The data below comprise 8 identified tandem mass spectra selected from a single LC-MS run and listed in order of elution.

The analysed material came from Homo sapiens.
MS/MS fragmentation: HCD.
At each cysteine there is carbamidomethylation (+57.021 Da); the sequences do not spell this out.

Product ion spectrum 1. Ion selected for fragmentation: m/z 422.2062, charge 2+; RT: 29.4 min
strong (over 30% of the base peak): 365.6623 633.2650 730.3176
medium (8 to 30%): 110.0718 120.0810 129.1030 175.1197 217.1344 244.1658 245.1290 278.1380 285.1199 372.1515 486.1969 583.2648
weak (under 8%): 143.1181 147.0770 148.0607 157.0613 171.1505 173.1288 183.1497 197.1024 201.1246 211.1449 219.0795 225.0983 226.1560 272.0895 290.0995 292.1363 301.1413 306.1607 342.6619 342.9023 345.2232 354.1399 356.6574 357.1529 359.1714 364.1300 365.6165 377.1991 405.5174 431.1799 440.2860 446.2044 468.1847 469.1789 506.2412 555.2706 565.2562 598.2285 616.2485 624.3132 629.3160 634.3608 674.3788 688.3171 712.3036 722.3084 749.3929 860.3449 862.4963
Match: IPFNSHE
Match confidence: secure
Also possible: none
Modified residues: none
Formula: C38H54N10O12
Annotation:
* 365.66 = y6 2+
* 633.27 = y5
* 730.32 = y6
* 486.20 = y4
* 217.13 = int. PF-CO
* 110.07 = imm(H)
* 285.12 = y2
* 245.13 = int. PF
* 583.26 = int. PFNSH
* 372.15 = y3
* 120.08 = imm(F)
* 356.66 = y6-H2O 2+
* 225.10 = int. SH
* 183.15 = a2
* 712.30 = y6-H2O
* 211.14 = b2
* 359.17 = int. PFN
* 357.15 = y6-NH3 2+
* 354.14 = y3-H2O
* 148.06 = y1
* 446.20 = int. PFNS
* 197.10 = int. SH-CO
* 468.18 = y4-H2O

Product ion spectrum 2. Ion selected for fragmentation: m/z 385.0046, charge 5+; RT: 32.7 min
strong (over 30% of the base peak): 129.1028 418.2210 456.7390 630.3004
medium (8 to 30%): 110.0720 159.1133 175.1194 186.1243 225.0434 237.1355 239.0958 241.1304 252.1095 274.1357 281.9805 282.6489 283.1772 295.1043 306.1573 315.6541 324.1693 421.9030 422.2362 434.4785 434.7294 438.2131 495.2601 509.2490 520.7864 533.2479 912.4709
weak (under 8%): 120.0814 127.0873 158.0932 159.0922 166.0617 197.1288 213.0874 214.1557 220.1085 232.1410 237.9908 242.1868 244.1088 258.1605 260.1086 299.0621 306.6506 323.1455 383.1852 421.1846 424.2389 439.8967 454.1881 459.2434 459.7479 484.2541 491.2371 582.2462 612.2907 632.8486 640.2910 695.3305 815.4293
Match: SVHNAMQLKPGKPN[+0.9840]GWR
Match confidence: secure
Also possible: none
Modified residues: deamidation on N14
Formula: C84H133N27O23S
Annotation:
* 418.22 = y3
* 630.30 = y5
* 456.74 = y8 2+
* 533.25 = y4
* 159.11 = a2
* 283.18 = int. KPG
* 110.07 = imm(H)
* 315.65 = y5 2+
* 495.26 = int. PGKPN[+0.9840]
* 509.25 = b5
* 186.12 = int. GK
* 175.12 = y1
* 237.14 = int. VH
* 912.47 = y8
* 252.11 = int. HN
* 438.21 = b4
* 324.17 = b3
* 306.16 = b3-H2O
* 520.79 = y9 2+
* 323.15 = int. HNA
* 158.09 = y1-NH3
* 612.29 = a6
* 242.19 = int. LK
* 260.11 = int. MQ
* 640.29 = b6
* 244.11 = int. GW
* 213.09 = int. PN[+0.9840]
* 159.09 = imm(W)
* 632.85 = y11-NH3 2+
* 454.19 = int. HNAM
* 491.24 = b5-H2O
* 421.18 = b4-NH3

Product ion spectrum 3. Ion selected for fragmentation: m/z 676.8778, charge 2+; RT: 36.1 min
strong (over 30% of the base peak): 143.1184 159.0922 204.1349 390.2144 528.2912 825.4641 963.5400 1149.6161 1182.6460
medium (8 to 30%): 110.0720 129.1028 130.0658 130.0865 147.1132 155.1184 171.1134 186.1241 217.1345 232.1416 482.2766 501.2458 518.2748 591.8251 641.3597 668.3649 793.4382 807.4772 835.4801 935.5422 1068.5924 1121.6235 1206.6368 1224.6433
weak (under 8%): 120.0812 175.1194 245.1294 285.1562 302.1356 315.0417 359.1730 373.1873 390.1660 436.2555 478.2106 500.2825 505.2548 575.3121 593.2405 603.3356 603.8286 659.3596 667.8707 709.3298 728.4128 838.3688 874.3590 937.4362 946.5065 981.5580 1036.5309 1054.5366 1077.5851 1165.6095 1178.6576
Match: AVNSRPPLQWGK
Match confidence: secure
Also possible: none
Modified residues: none
Formula: C61H97N19O16
Annotation:
* 963.54 = b9
* 528.29 = b5
* 390.21 = y3
* 204.13 = y2
* 825.46 = y7
* 1149.62 = b10
* 1182.65 = y10
* 159.09 = imm(W)
* 143.12 = a2
* 1121.62 = a10
* 835.48 = b8
* 129.10 = y1-H2O
* 668.36 = p-NH3 2+
* 935.54 = a9
* 1206.64 = b11
* 591.83 = y10 2+
* 147.11 = y1
* 171.11 = b2
* 186.12 = y2-H2O
* 130.09 = y1-NH3
* 1068.59 = y9
* 501.25 = y4-NH3
* 482.28 = b9 2+
* 641.36 = y11 2+
* 518.27 = y4
* 603.83 = b11 2+
* 575.31 = b10 2+
* 373.19 = y3-NH3
* 1165.61 = y10-NH3
* 728.41 = y6
* 667.87 = p-H2O 2+
* 981.56 = y8
* 436.26 = int. PPLQ
* 946.51 = b9-NH3
* 285.16 = b3

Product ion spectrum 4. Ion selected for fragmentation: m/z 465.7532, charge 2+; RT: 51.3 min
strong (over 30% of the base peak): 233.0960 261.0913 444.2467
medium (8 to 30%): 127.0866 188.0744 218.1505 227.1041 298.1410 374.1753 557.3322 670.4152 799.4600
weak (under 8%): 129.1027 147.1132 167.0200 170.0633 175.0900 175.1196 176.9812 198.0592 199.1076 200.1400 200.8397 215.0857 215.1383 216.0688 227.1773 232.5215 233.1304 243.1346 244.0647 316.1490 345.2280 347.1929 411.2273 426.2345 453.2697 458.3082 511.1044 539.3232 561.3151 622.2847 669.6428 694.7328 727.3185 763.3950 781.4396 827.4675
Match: MELLPEAK
Match confidence: secure
Also possible: none
Modified residues: none
Formula: C41H71N9O13S
Annotation:
* 444.25 = y4
* 261.09 = b2
* 233.10 = a2
* 670.42 = y6
* 218.15 = y2
* 799.46 = y7
* 557.33 = y5
* 298.14 = int. PEA
* 374.18 = b3
* 227.10 = int. PE
* 129.10 = y1-H2O
* 199.11 = int. PE-CO
* 147.11 = y1
* 426.23 = y4-H2O
* 539.32 = y5-H2O
* 347.19 = y3
* 200.14 = y2-H2O
* 243.13 = int. EL
* 411.23 = int. LPEA
* 215.14 = int. EL-CO
* 453.27 = int. ELLP
* 227.18 = int. LL

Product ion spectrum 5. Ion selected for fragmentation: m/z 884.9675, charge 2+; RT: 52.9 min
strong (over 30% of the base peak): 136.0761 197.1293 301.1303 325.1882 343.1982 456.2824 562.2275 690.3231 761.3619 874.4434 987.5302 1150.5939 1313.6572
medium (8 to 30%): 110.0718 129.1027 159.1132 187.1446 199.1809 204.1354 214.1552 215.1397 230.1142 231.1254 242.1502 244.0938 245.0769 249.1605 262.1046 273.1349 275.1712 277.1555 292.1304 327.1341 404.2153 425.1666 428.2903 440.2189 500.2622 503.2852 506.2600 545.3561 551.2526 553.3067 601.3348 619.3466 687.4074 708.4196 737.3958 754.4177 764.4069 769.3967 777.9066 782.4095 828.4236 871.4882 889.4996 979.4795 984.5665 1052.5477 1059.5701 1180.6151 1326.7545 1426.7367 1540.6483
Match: LTQLYYLLAKHYQD
Match confidence: secure
Also possible: none
Modified residues: none
Formula: C84H125N19O23
Annotation:
* 325.19 = b3-H2O
* 343.20 = b3
* 562.23 = y4
* 1313.66 = y10
* 1150.59 = y9
* 874.44 = y7
* 761.36 = y6
* 987.53 = y8
* 690.32 = y5
* 136.08 = imm(Y)
* 456.28 = b4
* 197.13 = b2-H2O
* 301.13 = int. HY
* 1426.74 = y11
* 1326.75 = b11-H2O
* 230.11 = int. TQ
* 440.22 = int. LYY
* 277.16 = int. LY
* 214.16 = int. QL-CO
* 292.13 = int. YQ
* 242.15 = int. QL
* 782.41 = b6
* 619.35 = b5
* 769.40 = y12-NH3 2+
* 110.07 = imm(H)
* 215.14 = b2
* 428.29 = a4
* 425.17 = y3
* 244.09 = y2-H2O
* 245.08 = y2-NH3
* 506.26 = int. TQLY
* 187.14 = a2
* 327.13 = int. YY
* 553.31 = int. LYYL
* 262.10 = y2
* 754.42 = b12 2+
* 777.91 = y12 2+
* 500.26 = int. AKHY
* 249.16 = int. LY-CO
* 764.41 = b6-H2O
* 601.33 = b5-H2O
* 828.42 = y13 2+
* 273.13 = int. HY-CO

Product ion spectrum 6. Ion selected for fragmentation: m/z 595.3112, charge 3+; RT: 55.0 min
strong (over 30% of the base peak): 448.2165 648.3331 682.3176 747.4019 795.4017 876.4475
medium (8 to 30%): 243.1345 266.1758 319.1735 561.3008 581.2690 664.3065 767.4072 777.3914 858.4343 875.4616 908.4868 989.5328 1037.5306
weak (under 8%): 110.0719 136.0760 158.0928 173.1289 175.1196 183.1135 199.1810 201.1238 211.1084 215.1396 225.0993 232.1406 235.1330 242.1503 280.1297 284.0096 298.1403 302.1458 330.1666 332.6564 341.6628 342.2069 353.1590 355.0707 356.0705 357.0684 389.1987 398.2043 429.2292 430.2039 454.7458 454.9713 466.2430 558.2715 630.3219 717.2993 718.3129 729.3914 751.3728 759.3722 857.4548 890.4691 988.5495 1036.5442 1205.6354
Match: HSQLDTLIQ[+0.9840]VSIESGR
Match confidence: probable
Also possible: HSQLDTLIQVSIESGR as its M+1 isotope, outside chance
Either deamidation, or the instrument picked a heavier isotope.
Modified residues: deamidation on Q9
Formula: C75H126N22O28
Annotation (top candidate):
* 648.33 = y6
* 795.40 = b7
* 747.40 = y7
* 876.45 = y8
* 448.22 = y4
* 682.32 = b6
* 561.30 = y5
* 664.31 = b6-H2O
* 777.39 = b7-H2O
* 319.17 = y3
* 908.49 = b8
* 1037.53 = b9
* 581.27 = b5
* 858.43 = y8-H2O
* 989.53 = y9
* 767.41 = a7
* 243.13 = int. IQ[+0.9840]
* 175.12 = y1
* 389.20 = b7-H2O 2+
* 398.20 = b7 2+
* 201.12 = int. SI
* 173.13 = int. SI-CO
* 454.75 = b8 2+
* 341.66 = b6 2+
* 110.07 = imm(H)
* 466.24 = b4
* 242.15 = int. QL
* 232.14 = y2
* 332.66 = b6-H2O 2+
* 302.15 = y3-NH3
* 215.14 = int. TL
* 353.16 = b3
* 890.47 = b8-H2O
* 430.20 = y4-H2O
* 225.10 = b2
* 158.09 = y1-NH3
* 630.32 = y6-H2O
* 183.11 = int. SI-H2O
* 330.17 = int. LDT
* 729.39 = y7-H2O

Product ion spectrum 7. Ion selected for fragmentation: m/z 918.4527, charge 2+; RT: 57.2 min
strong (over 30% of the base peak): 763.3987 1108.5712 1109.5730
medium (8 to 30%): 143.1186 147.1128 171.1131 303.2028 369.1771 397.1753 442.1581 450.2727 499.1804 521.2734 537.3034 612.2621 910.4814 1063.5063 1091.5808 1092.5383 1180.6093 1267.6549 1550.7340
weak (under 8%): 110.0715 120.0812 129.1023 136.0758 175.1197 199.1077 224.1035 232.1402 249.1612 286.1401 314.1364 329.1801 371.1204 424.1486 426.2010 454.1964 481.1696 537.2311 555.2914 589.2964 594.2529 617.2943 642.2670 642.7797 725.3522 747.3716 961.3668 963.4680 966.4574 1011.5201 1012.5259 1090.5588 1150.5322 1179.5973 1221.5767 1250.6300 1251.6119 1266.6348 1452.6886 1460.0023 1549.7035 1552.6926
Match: [+42.0106]-ILDGESAPTFPESFGVK
Match confidence: probable
Also possible: none
Modified residues: acetylation on the N-terminus
Formula: C84H126N18O28
Annotation:
* 763.40 = y7
* 1108.57 = y10
* 910.48 = y8
* 537.30 = y5
* 303.20 = y3
* 147.11 = y1
* 450.27 = y4
* 1266.63 = y12
* 1179.60 = y11
* 1090.56 = y10-H2O
* 1452.69 = y14
* 617.29 = int. PESFGV
* 120.08 = imm(F)
* 129.10 = y1-H2O
* 314.14 = int. PES
* 286.14 = int. LDG
* 1011.52 = y9
* 1549.70 = y15-H2O

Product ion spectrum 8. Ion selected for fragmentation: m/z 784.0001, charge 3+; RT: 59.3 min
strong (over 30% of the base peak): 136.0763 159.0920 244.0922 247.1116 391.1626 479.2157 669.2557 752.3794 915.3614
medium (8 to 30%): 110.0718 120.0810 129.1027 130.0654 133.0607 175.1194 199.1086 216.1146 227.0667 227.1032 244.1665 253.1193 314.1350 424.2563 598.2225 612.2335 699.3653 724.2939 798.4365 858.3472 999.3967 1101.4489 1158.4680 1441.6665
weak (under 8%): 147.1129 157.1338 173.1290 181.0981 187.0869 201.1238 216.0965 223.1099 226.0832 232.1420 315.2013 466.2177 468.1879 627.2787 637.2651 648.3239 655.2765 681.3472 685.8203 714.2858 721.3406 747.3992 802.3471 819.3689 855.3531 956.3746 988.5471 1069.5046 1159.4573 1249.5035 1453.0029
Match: DQFYTSLSYSGWGGSSGHDAPM
Match confidence: probable
Also possible: none
Modified residues: none
Formula: C103H140N26O36S
Annotation:
* 244.09 = b2
* 247.11 = y2
* 159.09 = imm(W)
* 136.08 = imm(Y)
* 391.16 = b3
* 915.36 = y10
* 120.08 = imm(F)
* 1158.47 = y12
* 110.07 = imm(H)
* 227.07 = b2-NH3
* 858.35 = y9
* 314.14 = y6 2+
* 1101.45 = y11
* 724.29 = b6-H2O
* 173.13 = int. SL-CO
* 637.27 = b5-H2O
* 226.08 = b2-H2O
* 627.28 = a5
* 714.29 = y7
* 216.10 = a2
* 655.28 = b5
* 201.12 = int. SL